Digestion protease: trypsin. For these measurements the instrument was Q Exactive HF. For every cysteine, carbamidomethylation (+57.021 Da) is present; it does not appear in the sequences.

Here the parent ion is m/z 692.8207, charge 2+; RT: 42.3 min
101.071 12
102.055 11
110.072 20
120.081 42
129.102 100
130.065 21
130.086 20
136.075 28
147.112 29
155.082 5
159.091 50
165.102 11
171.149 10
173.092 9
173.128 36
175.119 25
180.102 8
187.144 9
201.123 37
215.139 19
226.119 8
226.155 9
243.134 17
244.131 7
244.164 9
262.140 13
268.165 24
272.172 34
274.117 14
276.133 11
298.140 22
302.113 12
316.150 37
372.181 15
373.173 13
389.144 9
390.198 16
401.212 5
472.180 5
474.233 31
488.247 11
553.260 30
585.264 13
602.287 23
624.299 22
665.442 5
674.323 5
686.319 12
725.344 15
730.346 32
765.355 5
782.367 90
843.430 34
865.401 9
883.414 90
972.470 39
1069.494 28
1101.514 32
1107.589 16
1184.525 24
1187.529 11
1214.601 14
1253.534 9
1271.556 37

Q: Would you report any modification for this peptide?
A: None to report.

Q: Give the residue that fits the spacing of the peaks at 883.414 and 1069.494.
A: The gap is 186.080, which matches tryptophan (W), residue mass 186.079.

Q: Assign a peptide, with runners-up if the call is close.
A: ISDWTGTAYQDK [0.99]

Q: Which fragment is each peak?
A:
mz,ion
101.071,Q immonium
129.102,y1-H2O
130.086,y1-NH3
136.075,Y immonium
147.112,y1
155.082,int(TA-H2O)
159.091,W immonium
173.092,int(TA)
173.128,a2
201.123,b2
244.131,y2-H2O
262.140,y2
274.117,int(DW-CO)
298.140,b3-H2O
302.113,int(DW)
316.150,b3
373.173,y3-NH3
389.144,int(SDW)
390.198,y3
553.260,y4
585.264,b5-H2O
624.299,y5
725.344,y6
782.367,y7
865.401,y8-H2O
883.414,y8
1069.494,y9
1184.525,y10
1253.534,y11-H2O
1271.556,y11

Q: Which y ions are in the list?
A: y1, y2, y3, y4, y5, y6, y7, y8, y9, y10 and y11.

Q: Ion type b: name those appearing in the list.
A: b2 and b3.

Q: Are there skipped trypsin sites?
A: It has none.